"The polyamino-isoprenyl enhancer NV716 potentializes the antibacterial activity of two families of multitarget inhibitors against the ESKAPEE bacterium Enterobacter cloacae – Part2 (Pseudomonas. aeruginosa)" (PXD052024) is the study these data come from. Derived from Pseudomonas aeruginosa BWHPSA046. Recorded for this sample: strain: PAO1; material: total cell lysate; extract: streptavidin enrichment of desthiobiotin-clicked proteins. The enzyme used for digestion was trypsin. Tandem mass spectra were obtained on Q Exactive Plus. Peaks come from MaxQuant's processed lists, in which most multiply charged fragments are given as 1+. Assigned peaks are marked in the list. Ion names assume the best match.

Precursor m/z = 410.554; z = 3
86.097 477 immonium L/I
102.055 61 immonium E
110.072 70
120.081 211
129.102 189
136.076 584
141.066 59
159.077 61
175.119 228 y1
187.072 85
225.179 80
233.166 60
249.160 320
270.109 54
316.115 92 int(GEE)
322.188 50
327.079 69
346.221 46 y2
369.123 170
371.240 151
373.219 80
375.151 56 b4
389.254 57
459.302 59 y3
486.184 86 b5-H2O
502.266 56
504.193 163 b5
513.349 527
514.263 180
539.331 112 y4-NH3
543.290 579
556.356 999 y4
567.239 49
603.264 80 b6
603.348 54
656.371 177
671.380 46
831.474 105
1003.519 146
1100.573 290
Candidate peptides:
1) TSGEEVAPLK(carb)R - probable
Elemental formula: C51H88N16O19
Calculated mass: 1228.6412 Da
Matched intensity: 35%
Bond coverage: 7 of 10
Observed mass: 1228.640 Da
Order not shown by the fragments: T1-E4